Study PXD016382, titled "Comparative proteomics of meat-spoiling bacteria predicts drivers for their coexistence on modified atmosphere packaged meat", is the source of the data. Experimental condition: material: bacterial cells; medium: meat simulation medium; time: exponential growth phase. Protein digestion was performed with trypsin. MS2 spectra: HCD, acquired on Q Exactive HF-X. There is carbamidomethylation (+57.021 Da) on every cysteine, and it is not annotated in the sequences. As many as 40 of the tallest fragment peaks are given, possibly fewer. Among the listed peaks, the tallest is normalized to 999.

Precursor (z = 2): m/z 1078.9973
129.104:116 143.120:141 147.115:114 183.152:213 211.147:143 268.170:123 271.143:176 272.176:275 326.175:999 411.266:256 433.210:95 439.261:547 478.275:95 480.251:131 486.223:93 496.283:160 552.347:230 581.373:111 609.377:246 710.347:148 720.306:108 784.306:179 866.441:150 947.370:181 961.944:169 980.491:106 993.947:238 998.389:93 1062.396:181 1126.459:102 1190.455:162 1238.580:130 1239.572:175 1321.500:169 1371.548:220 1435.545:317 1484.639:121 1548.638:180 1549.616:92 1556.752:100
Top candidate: GIPLDIINMQDYGM[Oxidation]M[Oxidation]NGDK - 0.99
Molecular formula: C90H145N23O32S3
Precursor error: +9.8 ppm
Intensity explained: 65%
Cleavages seen: 12 of 18
Taxon: Carnobacterium maltaromaticum
Observed mass: 2155.980 Da
Peaks accounted for:
ion	m/z
y1+	147.115
y4+	433.210
y7+	784.306
y8+	947.370
y9+	1062.396
y10+	1190.455
y11+	1321.500
y12+	1435.545
y13+	1548.638
y17++	993.947
b3+	268.170
b5+	496.283
y1-H2O+	129.104
y7-CH4SO+	720.306
y10-CH4SO+	1126.459
y12-CH4SO+	1371.548
y13-CH4SO+	1484.639
y17-CH4SO++	961.944
b5-H2O+	478.275
a2+	143.120
internal PLD	326.175
internal IPLD	439.261
internal PLDII	552.347